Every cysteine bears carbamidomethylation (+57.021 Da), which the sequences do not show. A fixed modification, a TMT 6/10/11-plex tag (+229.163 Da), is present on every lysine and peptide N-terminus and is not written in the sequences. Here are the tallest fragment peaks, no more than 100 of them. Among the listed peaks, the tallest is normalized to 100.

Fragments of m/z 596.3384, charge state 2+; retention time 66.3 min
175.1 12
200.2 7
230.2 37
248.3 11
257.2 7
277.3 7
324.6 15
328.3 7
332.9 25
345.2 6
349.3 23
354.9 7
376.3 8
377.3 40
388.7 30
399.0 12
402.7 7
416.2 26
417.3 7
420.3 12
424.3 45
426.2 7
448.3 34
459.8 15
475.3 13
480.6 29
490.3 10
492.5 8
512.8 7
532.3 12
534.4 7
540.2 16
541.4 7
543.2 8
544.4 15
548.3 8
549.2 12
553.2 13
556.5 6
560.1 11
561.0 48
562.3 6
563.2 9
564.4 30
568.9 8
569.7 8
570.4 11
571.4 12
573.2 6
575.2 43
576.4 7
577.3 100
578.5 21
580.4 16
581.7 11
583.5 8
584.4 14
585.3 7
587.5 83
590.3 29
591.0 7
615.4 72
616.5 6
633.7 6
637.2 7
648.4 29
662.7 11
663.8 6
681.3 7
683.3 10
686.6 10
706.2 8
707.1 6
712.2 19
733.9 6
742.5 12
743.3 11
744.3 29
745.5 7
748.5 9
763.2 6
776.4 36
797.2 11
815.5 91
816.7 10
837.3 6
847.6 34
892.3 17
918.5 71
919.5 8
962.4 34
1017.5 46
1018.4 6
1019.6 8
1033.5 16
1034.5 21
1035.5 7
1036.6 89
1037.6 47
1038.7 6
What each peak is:
  175.1 y1
  257.2 y2-NH3
  328.3 y3-NH3
  345.2 y3
  349.3 a1
  377.3 b1
  416.2 y4
  417.3 y4 isotope
  420.3 a2
  448.3 b2
  544.4 y5
  577.3 b3
  578.5 b3 isotope
  587.5 prec-H2O^2
  615.4 y6
  616.5 y6 isotope
  648.4 b4
  744.3 y7
  745.5 y7 isotope
  776.4 b5
  815.5 y8
  847.6 b6
  918.5 b7
  919.5 b7 isotope
  1017.5 b8
  1018.4 b8 isotope
Sequence: FAEAQAAVR (0.99)
Modifications: only the fixed ones | Precursor error: +1.0 ppm | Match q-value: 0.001 | From protein: E3 ubiquitin-protein ligase HERC2 (PAPYR_6903, A0ABQ8UH86) | Location: 948-956 | Organism: Paratrimastix pyriformis | Neutral mass: 1190.662 Da | Stretches of unproven order: none

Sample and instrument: Species of origin: Paratrimastix pyriformis. Sample details: material: cells; tmt channels: differential centrifugation subcellular fractions (LOPIT). The digestion used trypsin. Run on Orbitrap Fusion, fragmented with CID. Low-resolution MS/MS; allow 0.5 m/z on fragment masses.